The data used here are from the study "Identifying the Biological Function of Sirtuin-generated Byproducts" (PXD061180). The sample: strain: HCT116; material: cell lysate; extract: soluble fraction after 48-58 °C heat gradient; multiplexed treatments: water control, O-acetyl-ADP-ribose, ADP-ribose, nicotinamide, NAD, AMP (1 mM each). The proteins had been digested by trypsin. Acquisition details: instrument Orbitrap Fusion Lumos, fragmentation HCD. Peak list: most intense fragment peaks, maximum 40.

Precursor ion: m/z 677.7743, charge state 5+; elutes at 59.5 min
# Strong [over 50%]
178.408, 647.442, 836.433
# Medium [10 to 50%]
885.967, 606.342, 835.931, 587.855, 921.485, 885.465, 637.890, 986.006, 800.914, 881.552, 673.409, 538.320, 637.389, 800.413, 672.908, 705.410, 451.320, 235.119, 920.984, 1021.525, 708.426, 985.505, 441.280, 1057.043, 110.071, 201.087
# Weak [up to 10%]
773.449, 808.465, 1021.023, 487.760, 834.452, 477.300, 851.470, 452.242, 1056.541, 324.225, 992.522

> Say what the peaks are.
451.320 y1; 647.442 y3; 324.225 y3^2+; 881.552 y5; 441.280 y5^2+; 538.320 y7^2+; 587.855 y8^2+; 637.389 y9^2+; 672.908 y10^2+; 708.426 y11^2+; 808.465 y13^2+; 477.300 b2; 606.342 b3; 705.410 b4; 834.452 b5; 921.485 b6; 992.522 b7; 800.413 b12^2+; 835.931 b13^2+; 885.465 b14^2+; 920.984 b15^2+; 985.505 b16^2+; 1021.023 b17^2+; 1056.541 b18^2+; 201.087 int. AE; 235.119 int. HP; 110.071 Imm-H; 637.890 y9^2+ M+1; 673.409 y10^2+ M+1; 800.914 b12^2+ M+1; 836.433 b13^2+ M+1; 885.967 b14^2+ M+1; 986.006 b16^2+ M+1; 1021.525 b17^2+ M+1; 1057.043 b18^2+ M+1

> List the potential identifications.
[+304.2071]-TAEVESALVEHEAVAEAAVVGHPHPVK[+304.2071]
Reliability: 99%

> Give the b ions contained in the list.
b2, b3, b4, b5, b6, b7, b12, b13, b14, b15, b16, b17 and b18.

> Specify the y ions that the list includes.
y1, y3, y5, y7, y8, y9, y10, y11 and y13.

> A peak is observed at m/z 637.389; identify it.
That peak, m/z 637.389, is y9^2+: the last 9 residues (VVGHPHPVK), charge 2+.